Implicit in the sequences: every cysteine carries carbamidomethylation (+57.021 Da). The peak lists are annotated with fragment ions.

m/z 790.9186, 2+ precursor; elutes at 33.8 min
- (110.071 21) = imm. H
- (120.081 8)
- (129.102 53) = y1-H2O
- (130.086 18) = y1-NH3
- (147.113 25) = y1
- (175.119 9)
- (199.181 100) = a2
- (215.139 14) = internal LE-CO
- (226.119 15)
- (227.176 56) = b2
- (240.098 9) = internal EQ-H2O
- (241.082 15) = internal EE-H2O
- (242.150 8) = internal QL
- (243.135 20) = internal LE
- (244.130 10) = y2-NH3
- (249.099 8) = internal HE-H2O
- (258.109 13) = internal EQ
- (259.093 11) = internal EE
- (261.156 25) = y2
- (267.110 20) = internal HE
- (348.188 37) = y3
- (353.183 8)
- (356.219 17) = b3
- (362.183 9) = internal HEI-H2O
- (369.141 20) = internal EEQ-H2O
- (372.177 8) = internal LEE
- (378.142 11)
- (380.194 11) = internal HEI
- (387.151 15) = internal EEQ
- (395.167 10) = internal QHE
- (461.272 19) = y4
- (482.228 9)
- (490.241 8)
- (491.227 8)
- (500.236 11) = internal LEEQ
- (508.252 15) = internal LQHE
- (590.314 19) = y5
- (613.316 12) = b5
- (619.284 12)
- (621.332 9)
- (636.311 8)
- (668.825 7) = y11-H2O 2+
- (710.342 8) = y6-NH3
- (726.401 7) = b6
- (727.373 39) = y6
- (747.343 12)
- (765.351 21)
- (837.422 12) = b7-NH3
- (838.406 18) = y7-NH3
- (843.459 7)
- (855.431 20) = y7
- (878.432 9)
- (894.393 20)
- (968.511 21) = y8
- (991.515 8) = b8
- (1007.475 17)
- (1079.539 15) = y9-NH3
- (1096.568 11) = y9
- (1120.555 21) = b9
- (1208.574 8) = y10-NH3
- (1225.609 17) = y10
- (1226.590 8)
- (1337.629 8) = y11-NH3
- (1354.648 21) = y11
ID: LLEEQLQHEISNK
Probability correct: 99%
Cleavages seen: 11 of 12
Observed mass: 1579.823 Da
Stretches of unproven order: none

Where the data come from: The material is from Homo sapiens. The sample: strain: HEK293T; material: cells; genotype: overexpression of Flag-tagged Amuc_2172; treatment: bait: Flag-Amuc_2172; extract: anti-Flag immunoprecipitation. For digestion, trypsin was used. Setup: Orbitrap Fusion Lumos, HCD.